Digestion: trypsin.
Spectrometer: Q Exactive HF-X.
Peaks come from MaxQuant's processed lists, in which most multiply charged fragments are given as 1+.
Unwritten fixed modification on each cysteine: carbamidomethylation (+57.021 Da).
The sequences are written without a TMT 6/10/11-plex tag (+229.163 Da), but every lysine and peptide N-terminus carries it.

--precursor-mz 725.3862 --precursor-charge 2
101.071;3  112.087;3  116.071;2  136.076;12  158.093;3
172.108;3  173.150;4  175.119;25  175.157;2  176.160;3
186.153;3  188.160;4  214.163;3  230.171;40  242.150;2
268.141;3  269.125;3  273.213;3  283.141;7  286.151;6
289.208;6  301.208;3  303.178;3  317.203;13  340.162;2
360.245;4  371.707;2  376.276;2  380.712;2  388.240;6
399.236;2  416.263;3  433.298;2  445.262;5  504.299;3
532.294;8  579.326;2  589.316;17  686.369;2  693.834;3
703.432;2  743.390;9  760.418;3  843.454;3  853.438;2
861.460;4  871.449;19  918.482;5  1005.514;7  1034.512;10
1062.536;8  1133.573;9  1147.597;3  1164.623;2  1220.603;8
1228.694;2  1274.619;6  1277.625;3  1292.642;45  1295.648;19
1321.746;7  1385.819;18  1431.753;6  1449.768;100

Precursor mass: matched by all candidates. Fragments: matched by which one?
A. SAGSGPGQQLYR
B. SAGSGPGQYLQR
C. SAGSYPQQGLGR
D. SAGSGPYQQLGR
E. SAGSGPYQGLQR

B, SAGSGPGQYLQR. b and y ions matched to peaks: 15 for A, 19 for B, 9 for C, 12 for D and 16 for E.

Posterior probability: 99%
Peak assignments: {"101.071": "Q immonium", "112.087": "R-NH3 immonium", "136.076": "Y immonium", "158.093": "y1-NH3", "175.119": "y1", "230.171": "tag ion", "283.141": "int. PGQ", "286.151": "y2-NH3", "289.208": "a1", "303.178": "y2", "317.203": "b1", "340.162": "int. GPGQ", "360.245": "a2", "388.240": "b2", "399.236": "y3-NH3", "416.263": "y3", "445.262": "b3", "504.299": "a4", "532.294": "b4", "579.326": "y4", "589.316": "b5", "686.369": "b6", "743.390": "b7", "843.454": "a8", "853.438": "b8-H2O", "861.460": "y7", "871.449": "b8", "918.482": "y8", "1005.514": "y9", "1034.512": "b9", "1062.536": "y10", "1133.573": "y11", "1147.597": "b10", "1449.768": "precursor"}